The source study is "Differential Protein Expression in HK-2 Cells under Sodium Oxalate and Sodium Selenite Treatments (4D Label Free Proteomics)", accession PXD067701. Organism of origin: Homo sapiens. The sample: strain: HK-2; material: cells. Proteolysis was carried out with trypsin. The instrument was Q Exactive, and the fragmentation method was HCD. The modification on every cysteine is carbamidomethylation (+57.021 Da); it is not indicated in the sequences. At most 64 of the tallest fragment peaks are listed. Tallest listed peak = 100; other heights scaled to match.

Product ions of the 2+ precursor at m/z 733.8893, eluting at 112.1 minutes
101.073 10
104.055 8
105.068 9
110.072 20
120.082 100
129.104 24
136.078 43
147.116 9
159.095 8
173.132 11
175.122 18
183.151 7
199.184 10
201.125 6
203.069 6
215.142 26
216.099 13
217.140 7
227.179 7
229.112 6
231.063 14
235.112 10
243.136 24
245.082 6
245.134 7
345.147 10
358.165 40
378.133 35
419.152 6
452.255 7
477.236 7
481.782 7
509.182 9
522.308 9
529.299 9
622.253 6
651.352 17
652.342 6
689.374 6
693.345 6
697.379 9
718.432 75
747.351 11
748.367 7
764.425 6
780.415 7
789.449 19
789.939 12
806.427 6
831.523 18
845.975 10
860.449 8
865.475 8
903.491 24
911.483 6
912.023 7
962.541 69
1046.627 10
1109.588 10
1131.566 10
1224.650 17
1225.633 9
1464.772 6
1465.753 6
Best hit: LEDFPTISLEFR
Chance of being right: 0.99
Not ruled out: none in contention
PTMs: none; Error: +12.8 ppm; Intensity explained: 36%; Bonds covered: 7 of 11; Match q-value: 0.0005; Peptide ends: one end was not made by the enzyme
Interpreted peaks: 120.082: imm F | 962.541: y(8) | 358.165: b(3) | 215.142: a(2) | 243.136: b(2) | 175.122: y(1) | 1224.650: y(10) | 651.352: y(5) | 1109.588: y(9) | 865.475: y(7) | 477.236: int SLEF | 481.782: y(8)(2+) | 764.425: y(6)